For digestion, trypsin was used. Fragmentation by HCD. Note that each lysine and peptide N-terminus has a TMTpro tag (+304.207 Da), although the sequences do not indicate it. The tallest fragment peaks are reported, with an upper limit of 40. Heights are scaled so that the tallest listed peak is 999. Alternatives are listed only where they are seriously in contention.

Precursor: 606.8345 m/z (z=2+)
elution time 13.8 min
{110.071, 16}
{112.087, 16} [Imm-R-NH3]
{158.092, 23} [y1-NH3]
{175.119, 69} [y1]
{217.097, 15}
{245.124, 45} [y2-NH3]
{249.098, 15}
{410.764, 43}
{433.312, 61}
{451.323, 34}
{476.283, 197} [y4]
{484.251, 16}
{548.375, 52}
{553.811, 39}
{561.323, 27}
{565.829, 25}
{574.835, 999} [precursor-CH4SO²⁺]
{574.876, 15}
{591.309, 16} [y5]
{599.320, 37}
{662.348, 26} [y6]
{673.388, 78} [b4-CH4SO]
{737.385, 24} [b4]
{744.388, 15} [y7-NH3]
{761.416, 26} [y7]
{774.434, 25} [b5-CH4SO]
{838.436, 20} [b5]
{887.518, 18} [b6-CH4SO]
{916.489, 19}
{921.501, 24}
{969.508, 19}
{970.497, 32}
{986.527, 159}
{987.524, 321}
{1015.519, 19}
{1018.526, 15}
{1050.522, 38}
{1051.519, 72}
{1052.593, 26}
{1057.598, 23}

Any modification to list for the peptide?
The answer is yes: oxidation on M1.

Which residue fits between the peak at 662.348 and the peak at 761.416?
Peak-to-peak difference 99.068; matches valine (V), residue mass 99.068.

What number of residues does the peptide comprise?
The peptide has 8 residues.

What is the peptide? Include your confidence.
1) M(ox)VADTISR: high

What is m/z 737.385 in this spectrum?
The signal at m/z 737.385 corresponds to b4, namely the first 4 residues (MVAD), charge 1+.